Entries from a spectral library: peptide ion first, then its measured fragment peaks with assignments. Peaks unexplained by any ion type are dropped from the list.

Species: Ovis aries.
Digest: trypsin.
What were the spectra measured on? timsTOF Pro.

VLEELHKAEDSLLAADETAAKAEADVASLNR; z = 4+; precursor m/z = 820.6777
```text
342.21, 16% "b3"
489.27, 26% "y4"
560.32, 29% "y5"
573.79, 15% "b10-18^2"
582.80, 25% "b10^2"
622.83, 50% "y12^2"
626.31, 25% "b11^2"
659.38, 28% "y6"
682.86, 97% "b12^2"
708.88, 40% "y14^2"
730.89, 23% "b13-17^2"
739.40, 100% "b13^2"
765.90, 13% "b14-18^2"
774.42, 20% "y7"
774.92, 23% "b14^2"
775.42, 31% "b14^2 iso1"
816.17, 24% "parent-18^4"
822.41, 66% "y16-17^2"
830.91, 34% "y16^2"
866.43, 61% "y17^2"
901.95, 67% "y18^2"
907.46, 20% "b26^3"
937.14, 12% "y27^3"
958.48, 54% "y19^2"
973.98, 12% "b18-18^2"
1116.06, 12% "y22^2"
```
Confidence: 99%

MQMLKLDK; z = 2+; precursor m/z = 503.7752
```text
260.11, 18% "b2"
262.14, 10% "y2"
373.23, 6% "internal MLK"
375.22, 59% "y3"
391.15, 21% "b3"
429.25, 14% "y7-18^2"
438.26, 10% "y7^2"
470.30, 10% "internal LKLD"
486.22, 10% "b4-18"
486.31, 48% "internal MLKL"
495.26, 4% "parent-17^2"
616.40, 41% "y5"
632.33, 5% "b5"
729.43, 20% "y6-18"
747.44, 100% "y6"
858.48, 36% "y7-17"
875.51, 19% "y7"
```
Confidence: 98%

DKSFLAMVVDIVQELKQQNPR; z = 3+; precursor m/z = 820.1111
```text
226.12, 14% "b2-18"
331.17, 21% "b3"
478.23, 20% "b4"
570.82, 11% "y9^2"
591.31, 23% "b5"
620.35, 12% "y10^2"
642.34, 16% "y5"
644.35, 22% "b6-18"
662.37, 15% "b6"
725.90, 10% "y12-17^2"
814.44, 18% "parent-17^3"
833.47, 11% "y14^2"
883.52, 15% "y7"
899.99, 33% "b16-18^2"
934.51, 57% "y16^2"
991.05, 38% "y17^2"
1012.56, 14% "y8"
1037.06, 18% "b18^2"
1099.58, 10% "y19-17^2"
1108.11, 55% "y19^2"
1108.60, 100% "y19^2 iso1"
1140.61, 19% "y9"
```
Confidence: 99%

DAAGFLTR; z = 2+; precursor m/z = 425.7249
```text
259.14, 2% "y2-17"
276.17, 3% "y2"
332.69, 3% "y6^2"
389.25, 13% "y3"
419.23, 2% "internal GFLT"
536.32, 29% "y4"
575.33, 3% "y5-18"
576.31, 3% "y5-17"
593.34, 100% "y5"
647.35, 7% "y6-17"
664.38, 85% "y6"
```
Confidence: 99%

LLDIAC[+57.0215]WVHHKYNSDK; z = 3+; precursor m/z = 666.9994
```text
227.18, 10% "b2"
342.20, 32% "b3"
460.18, 20% "internal DIAC[+57.0215]"
463.22, 19% "y4"
514.75, 11% "y8^2"
564.28, 12% "y9^2"
629.30, 21% "y15^3"
657.32, 10% "y10^2"
772.86, 15% "y12^2"
773.37, 28% "y12^2 iso1"
829.39, 10% "y13^2"
886.91, 65% "y14^2"
887.42, 100% "y14^2 iso1"
891.42, 17% "y7"
934.46, 7% "y15-18^2"
943.45, 18% "y15^2"
1028.50, 14% "y8"
```
Confidence: 99%